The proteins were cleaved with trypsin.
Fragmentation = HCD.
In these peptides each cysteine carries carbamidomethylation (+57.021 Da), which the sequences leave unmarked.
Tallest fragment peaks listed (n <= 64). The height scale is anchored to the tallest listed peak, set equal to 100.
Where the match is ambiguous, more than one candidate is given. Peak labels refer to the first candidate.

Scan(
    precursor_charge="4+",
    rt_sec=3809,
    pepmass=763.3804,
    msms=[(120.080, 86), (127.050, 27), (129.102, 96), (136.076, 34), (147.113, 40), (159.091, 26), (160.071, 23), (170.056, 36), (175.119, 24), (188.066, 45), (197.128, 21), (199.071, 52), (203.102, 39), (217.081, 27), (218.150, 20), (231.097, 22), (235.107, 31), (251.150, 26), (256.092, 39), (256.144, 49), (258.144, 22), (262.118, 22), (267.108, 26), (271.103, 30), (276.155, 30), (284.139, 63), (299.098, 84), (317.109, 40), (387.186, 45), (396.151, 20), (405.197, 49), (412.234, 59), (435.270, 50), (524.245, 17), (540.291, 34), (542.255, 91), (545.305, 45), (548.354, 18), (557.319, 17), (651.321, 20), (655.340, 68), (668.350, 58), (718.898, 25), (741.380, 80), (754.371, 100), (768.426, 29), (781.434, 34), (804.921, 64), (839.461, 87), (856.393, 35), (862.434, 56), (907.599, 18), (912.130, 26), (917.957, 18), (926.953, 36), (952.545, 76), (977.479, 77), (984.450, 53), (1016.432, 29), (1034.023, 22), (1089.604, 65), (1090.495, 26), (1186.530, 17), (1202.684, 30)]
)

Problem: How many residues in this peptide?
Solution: 26 residues in total.

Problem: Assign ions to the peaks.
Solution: imm(F) (120.080), y1-18 (129.102), y1 (147.113), imm(W) (159.091), a2 (160.071), b2-18 (170.056), b2 (188.066), int(SE-18) (199.071), y3(2+) (203.102), int(SE) (217.081), int(TE) (231.097), int(SF) (235.107), int(LH) (251.150), int(PW-28) (256.144), y2-18 (258.144), int(HE) (267.108), y2 (276.155), int(PW) (284.139), b3-18 (299.098), b3 (317.109), y3-18 (387.186), b4-18 (396.151), y3 (405.197), int(PWK) (412.234), int(LHLA) (435.270), y4-18 (524.245), int(PWKQ) (540.291), y4 (542.255), y9(2+) (545.305), y5 (655.340), int(PWKQQ) (668.350), y12(2+) (718.898), y6 (768.426), int(PWKQQL) (781.434), y14(2+) (804.921), y7 (839.461), b7 (856.393), y15(2+) (862.434), y23(3+) (912.130), y16-18(2+) (917.957), y16(2+) (926.953), y8 (952.545), y17(2+) (977.479), b8 (984.450), y18(2+) (1034.023), y9 (1089.604), y10 (1202.684)

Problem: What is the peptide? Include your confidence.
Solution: (+43.01)-GSEPWKQQLTEDGDSFLHLAIIHEEK
Posterior probability: 0.99
Competing matches: -

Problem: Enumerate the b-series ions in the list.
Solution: b2, b3, b7 and b8.